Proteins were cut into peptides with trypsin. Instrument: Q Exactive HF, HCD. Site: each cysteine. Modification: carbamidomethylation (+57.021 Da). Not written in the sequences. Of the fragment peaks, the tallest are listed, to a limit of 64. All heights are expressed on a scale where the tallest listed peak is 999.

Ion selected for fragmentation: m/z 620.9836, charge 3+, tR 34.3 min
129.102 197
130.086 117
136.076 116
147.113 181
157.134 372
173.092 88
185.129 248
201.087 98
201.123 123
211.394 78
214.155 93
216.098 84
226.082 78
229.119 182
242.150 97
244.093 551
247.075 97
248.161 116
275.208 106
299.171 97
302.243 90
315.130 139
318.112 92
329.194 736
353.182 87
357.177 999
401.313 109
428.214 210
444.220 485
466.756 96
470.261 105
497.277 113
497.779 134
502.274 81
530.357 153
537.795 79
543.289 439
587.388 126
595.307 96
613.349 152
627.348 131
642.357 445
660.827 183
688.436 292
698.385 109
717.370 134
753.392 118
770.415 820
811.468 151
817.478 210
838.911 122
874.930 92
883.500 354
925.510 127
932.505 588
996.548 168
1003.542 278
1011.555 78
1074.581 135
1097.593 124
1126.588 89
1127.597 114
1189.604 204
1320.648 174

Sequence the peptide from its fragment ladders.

Precursor m/z = 620.9836, charge = 3+, neutral mass = 1859.929 Da.

The y series goes from the C-terminus, and its starting value is water plus a proton (19.018):
y1 147.113: +128.095 = K
y2 275.208: +128.095 = K
y ion 587.388: +312.180 = a gap, not read here
y ion 688.436: +101.048 = T
y ion 817.478: +129.042 = E
y ion 932.505: +115.027 = possibly D
y ion 1003.542: +71.037 = A
y ion 1074.581: +71.039 = A
y ion 1189.604: +115.023 = D
y ion 1320.648: +131.044 = M
Remainder from the last y ion to MH+: 540.29 = a gap, not read here

b series, N-terminal end first, starting from the mass of a proton (1.007):
b2 185.129: +184.122 = a gap that fits A + L/I (order open)
b3 299.171: +114.042 = N
b4 428.214: +129.043 = E

Given the precursor mass, the b ion at 428.214 and the y ion at 1320.648 break bonds that are 113.08 apart: L/I

So far the sequence reads {184.122}NELMDAA{115.027}ET{312.180}KK, with masses in place of the unread parts. L stands for leucine or isoleucine, which have the same mass.

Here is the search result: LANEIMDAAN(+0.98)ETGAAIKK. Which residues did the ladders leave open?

184.122: LA, 184.121 by calculation
115.027: N(+0.98), 115.027 by calculation
312.180: GAAI, 312.180 by calculation
The peptide's calculated mass is 1859.930 Da.

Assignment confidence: near certain, 99%
Fragment annotation: 147.113 [y1], 275.208 [y2], 587.388 [y6], 688.436 [y7], 817.478 [y8], 932.505 [y9], 466.756 [y9++], 1003.542 [y10], 502.274 [y10++], 1074.581 [y11], 537.795 [y11++], 1189.604 [y12], 595.307 [y12++], 1320.648 [y13], 660.827 [y13++], 717.370 [y14++], 838.911 [y16++], 185.129 [b2], 299.171 [b3], 428.214 [b4], 129.102 [y1-H2O], 130.086 [y1-NH3], 157.134 [a2], 315.130 [int. ANE], 318.112 [int. MDA], 357.177 [int. NEI]